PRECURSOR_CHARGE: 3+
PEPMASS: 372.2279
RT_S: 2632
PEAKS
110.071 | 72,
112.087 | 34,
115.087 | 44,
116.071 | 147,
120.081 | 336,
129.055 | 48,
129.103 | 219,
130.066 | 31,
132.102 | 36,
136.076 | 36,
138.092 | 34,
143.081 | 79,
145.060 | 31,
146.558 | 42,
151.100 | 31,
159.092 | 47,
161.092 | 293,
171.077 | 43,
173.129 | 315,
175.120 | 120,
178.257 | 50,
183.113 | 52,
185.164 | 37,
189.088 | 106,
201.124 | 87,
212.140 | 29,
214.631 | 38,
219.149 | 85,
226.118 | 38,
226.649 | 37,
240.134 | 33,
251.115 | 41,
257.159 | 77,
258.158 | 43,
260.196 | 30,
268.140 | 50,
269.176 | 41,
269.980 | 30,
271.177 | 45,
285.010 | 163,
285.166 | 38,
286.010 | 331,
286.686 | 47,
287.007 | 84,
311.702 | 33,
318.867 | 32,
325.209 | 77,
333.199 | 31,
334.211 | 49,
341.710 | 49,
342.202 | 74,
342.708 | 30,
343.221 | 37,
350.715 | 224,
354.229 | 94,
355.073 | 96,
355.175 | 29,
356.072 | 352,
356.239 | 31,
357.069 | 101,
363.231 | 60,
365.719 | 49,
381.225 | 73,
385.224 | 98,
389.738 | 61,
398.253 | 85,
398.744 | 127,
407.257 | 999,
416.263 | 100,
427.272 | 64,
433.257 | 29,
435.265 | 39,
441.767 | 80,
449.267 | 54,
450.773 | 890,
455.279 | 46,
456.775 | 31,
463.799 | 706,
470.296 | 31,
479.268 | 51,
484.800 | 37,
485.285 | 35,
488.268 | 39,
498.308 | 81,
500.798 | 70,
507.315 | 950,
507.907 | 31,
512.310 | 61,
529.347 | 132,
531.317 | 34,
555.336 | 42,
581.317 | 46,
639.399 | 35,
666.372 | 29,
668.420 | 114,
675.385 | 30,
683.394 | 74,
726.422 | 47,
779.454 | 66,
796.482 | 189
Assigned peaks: 112.087 [Imm-R-NH3] | 132.102 [y1] | 161.092 [a2] | 171.077 [b2-H2O] | 189.088 [b2] | 271.177 [y2-NH3] | 398.253 [y3-H2O] | 398.744 [y6-NH3++] | 407.257 [y6++] | 416.263 [y3] | 463.799 [y7++] | 485.285 [int(SIQR)] | 498.308 [y8-H2O++] | 507.315 [y8++] | 529.347 [y4] | 668.420 [y5-NH3] | 796.482 [y6-NH3]
Possible sequences:
  TSIQRIQRL (0.99)
Modifications: none
Cleavages seen: 6 of 8
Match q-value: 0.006
Taxon: Homo sapiens
Measured neutral mass: 1113.662 Da
Order not shown by the fragments: Q4-R5, Q7-R8

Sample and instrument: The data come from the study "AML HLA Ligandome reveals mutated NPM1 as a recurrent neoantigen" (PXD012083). The sample is from Homo sapiens. Sample conditions: clinical group: acute myeloid leukemia; extract: HLA-bound peptides (immunoprecipitation). No digest: the peptides were measured without adding a protease. Fragmentation by HCD.